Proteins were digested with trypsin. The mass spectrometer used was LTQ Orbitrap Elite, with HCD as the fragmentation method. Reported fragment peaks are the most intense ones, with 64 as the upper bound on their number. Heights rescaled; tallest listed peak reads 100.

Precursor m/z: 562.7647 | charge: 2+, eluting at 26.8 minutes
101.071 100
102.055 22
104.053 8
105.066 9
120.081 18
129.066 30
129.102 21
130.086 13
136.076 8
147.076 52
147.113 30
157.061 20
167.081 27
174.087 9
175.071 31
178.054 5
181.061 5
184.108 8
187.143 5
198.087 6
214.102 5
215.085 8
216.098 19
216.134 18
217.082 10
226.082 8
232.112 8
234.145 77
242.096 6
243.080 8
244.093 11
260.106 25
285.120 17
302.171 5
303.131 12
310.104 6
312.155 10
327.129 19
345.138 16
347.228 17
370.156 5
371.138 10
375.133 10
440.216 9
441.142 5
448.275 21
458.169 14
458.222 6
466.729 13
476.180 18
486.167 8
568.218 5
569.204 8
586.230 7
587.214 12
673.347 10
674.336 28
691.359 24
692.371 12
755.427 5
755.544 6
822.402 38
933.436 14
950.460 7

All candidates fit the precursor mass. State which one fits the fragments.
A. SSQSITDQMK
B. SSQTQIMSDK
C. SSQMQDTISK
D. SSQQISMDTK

Answer: C
How many b and y ions does each candidate match? 5 for A, 5 for B, 9 for C and 5 for D.

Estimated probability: 99%
Peak assignments:
Q immonium: 101.071
y2: 234.145
a2: 147.076
y7: 822.402
b2: 175.071
y1: 147.113
y6-NH3: 674.336
int QM: 260.106
y6: 691.359
y4: 448.275
y1-H2O: 129.102
b2-H2O: 157.061
int SQ: 216.098
int QDT-H2O: 327.129
y2-H2O: 216.134
int MQDT: 476.180
b3-H2O: 285.120
y3: 347.228
int QDT: 345.138
y8-NH3: 933.436
y1-NH3: 130.086
y8-H2O++: 466.729
b3: 303.131
int QD: 244.093
y6-H2O: 673.347
int MQD: 375.133
int DT: 217.082
M immonium: 104.053
int QM-CO: 232.112
y8: 950.460
int QDTI: 458.222
int SQ-H2O: 198.087
int TIS: 302.171